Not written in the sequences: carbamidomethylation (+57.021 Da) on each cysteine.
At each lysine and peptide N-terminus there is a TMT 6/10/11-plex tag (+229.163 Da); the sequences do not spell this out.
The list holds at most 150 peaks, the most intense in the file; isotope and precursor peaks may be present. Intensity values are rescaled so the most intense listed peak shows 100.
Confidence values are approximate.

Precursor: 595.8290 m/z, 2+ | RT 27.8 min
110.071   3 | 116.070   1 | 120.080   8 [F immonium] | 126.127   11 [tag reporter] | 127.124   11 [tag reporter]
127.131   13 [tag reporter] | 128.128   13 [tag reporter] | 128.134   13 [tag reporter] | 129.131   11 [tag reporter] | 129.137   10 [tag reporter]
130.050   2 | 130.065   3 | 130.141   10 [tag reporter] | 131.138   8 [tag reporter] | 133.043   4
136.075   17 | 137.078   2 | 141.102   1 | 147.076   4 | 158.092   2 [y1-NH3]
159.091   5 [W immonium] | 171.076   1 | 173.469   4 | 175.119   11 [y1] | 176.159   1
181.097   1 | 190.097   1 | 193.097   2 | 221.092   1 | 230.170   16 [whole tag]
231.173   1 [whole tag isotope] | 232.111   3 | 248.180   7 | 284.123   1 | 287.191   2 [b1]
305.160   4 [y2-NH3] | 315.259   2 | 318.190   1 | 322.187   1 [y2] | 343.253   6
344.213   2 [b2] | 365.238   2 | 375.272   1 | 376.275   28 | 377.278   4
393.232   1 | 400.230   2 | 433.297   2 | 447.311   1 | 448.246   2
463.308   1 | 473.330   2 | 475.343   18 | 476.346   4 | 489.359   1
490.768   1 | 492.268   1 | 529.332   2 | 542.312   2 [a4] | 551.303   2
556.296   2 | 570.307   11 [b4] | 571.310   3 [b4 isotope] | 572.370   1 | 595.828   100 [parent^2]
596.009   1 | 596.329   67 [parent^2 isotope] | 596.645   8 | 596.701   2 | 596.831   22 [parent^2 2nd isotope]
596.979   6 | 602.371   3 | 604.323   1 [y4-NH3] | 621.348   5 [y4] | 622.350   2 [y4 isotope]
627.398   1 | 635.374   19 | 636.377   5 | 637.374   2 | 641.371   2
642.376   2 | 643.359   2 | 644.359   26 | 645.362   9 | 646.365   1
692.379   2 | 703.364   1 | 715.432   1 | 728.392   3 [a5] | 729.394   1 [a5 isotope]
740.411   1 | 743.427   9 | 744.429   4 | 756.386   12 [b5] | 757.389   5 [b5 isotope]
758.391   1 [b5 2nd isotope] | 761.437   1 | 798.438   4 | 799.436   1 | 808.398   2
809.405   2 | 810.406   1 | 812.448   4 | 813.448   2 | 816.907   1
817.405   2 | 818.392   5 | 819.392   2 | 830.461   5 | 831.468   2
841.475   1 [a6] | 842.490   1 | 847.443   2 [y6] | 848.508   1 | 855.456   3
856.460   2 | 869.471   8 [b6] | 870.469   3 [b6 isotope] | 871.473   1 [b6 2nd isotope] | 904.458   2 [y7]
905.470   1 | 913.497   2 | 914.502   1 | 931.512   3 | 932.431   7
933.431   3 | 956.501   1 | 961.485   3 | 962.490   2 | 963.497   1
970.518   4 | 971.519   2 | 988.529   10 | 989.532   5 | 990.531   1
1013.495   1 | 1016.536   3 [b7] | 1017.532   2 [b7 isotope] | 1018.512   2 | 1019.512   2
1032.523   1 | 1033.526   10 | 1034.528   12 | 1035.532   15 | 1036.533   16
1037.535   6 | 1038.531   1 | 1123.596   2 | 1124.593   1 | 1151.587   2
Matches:
#1 GGPEWLFR (confidence 0.99)
Explained intensity: 50%
Source protein: Uncharacterized protein (CTHT_0018580, G0S2V1)
Species: Chaetomium thermophilum

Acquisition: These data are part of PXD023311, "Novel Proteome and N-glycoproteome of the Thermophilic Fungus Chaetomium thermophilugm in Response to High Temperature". This sample is of Thermochaetoides thermophila origin. The sample: strain: CGMCC 3.17990; material: mycelium; medium: CCM medium; time: 3 days growth; temperature: 30, 50 and 55 °C mixed in one TMT set; fraction: 16. The protease used was trypsin. Fragmentation by HCD; spectra measured on Q Exactive Plus.